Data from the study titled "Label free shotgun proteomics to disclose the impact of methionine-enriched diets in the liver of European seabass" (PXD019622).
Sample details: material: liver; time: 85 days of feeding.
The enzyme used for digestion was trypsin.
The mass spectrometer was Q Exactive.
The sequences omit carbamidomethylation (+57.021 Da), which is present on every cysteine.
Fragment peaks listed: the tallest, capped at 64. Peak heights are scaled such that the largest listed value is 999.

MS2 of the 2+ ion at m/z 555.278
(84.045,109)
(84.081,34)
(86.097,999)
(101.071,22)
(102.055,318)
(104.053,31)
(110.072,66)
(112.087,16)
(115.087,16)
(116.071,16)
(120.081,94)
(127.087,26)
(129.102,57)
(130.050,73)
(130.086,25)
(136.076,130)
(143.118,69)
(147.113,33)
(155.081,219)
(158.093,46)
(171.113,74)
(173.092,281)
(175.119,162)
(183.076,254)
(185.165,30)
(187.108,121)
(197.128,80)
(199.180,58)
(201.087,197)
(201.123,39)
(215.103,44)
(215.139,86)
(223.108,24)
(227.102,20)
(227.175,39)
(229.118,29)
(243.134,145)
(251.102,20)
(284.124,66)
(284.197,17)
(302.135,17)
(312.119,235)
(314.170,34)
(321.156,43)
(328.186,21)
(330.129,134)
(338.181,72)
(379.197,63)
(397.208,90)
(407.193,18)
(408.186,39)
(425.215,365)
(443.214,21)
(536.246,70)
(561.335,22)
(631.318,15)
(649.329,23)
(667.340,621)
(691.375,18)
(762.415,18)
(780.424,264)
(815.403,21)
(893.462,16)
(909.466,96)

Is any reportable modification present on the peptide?
None.

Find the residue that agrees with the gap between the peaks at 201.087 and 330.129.
The spacing comes out at 129.042. That corresponds to glutamate (E), residue mass 129.043.

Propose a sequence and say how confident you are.
1. EAELLESYR (confidence 99%)

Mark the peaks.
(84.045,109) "immonium E-H2O"
(84.081,34) "none"
(86.097,999) "immonium L/I"
(101.071,22) "none"
(102.055,318) "a1"
(104.053,31) "none"
(110.072,66) "none"
(112.087,16) "immonium R-NH3"
(115.087,16) "none"
(116.071,16) "none"
(120.081,94) "none"
(127.087,26) "none"
(129.102,57) "none"
(130.050,73) "none"
(130.086,25) "none"
(136.076,130) "immonium Y"
(143.118,69) "none"
(147.113,33) "none"
(155.081,219) "none"
(158.093,46) "y1-NH3"
(171.113,74) "none"
(173.092,281) "a2"
(175.119,162) "y1"
(183.076,254) "b2-H2O"
(185.165,30) "none"
(187.108,121) "none"
(197.128,80) "none"
(199.180,58) "int(LL-CO)"
(201.087,197) "b2"
(201.123,39) "none"
(215.103,44) "none"
(215.139,86) "int(EL-CO)"
(223.108,24) "int(SY-CO)"
(227.102,20) "none"
(227.175,39) "int(LL)"
(229.118,29) "none"
(243.134,145) "int(EL)"
(251.102,20) "int(SY)"
(284.124,66) "none"
(284.197,17) "none"
(302.135,17) "a3"
(312.119,235) "b3-H2O"
(314.170,34) "int(AEL)"
(321.156,43) "y2-NH3"
(328.186,21) "none"
(330.129,134) "b3"
(338.181,72) "y2"
(379.197,63) "none"
(397.208,90) "none"
(407.193,18) "none"
(408.186,39) "y3-NH3"
(425.215,365) "y3"
(443.214,21) "b4"
(536.246,70) "y4-H2O"
(561.335,22) "none"
(631.318,15) "none"
(649.329,23) "y5-H2O"
(667.340,621) "y5"
(691.375,18) "none"
(762.415,18) "y6-H2O"
(780.424,264) "y6"
(815.403,21) "none"
(893.462,16) "none"
(909.466,96) "y7"

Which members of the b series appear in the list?
b2, b3 and b4.

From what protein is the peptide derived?
Prothrombin (f2, A0A8C4GZK5), residues 346 to 354.

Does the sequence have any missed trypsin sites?
Zero.

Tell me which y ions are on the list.
y1, y2, y3, y5, y6 and y7.